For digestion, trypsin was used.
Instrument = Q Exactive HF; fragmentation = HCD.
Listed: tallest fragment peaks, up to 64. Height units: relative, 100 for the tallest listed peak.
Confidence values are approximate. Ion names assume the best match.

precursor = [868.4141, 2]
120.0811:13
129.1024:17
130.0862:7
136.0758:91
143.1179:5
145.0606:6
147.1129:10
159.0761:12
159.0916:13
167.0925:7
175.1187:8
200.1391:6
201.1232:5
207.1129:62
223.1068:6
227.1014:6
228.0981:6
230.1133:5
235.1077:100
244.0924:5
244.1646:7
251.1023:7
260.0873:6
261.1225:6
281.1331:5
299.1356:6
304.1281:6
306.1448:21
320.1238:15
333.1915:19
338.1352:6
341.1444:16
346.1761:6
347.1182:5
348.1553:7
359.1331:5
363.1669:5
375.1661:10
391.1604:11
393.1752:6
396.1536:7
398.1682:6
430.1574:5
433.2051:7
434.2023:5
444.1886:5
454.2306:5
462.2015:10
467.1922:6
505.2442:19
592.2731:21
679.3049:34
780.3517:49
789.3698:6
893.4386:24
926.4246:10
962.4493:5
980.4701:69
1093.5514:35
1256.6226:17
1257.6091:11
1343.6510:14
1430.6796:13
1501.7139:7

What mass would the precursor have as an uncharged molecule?
A neutral mass of 1734.814 Da follows from (m/z − 1.00728) × 2.

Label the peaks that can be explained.
b2 (235.1077) | immonium Y (136.0758) | y8 (980.4701) | a2 (207.1129) | y6 (780.3517) | y9 (1093.5514) | y5 (679.3049) | y7 (893.4386) | y4 (592.2731) | b3 (306.1448) | y3 (505.2442) | y2 (333.1915) | y10 (1256.6226) | y1-18 (129.1024) | internal-SSY-18 (320.1238) | y11 (1343.6510) | y12 (1430.6796) | immonium W (159.0916) | internal-AS (159.0761) | b5-18 (462.2015) | y1 (147.1129) | b4-18 (375.1661) | y13 (1501.7139) | y1-17 (130.0862) | internal-SY (251.1023) | internal-SD[+57.0215] (260.0873) | b4 (393.1752) | internal-SSY (338.1352) | internal-SY-28 (223.1068) | internal-AAS (230.1133) | internal-D[+57.0215]W (359.1331) | y8-18 (962.4493) | internal-LS (201.1232) | internal-SSD[+57.0215] (347.1182)

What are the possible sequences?
YAASSYLSLTSSD[+57.0215]WK
Confidence: 90%

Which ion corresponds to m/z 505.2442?
At m/z 505.2442: y3, corresponding to the last 3 residues (DWK), charge 1+.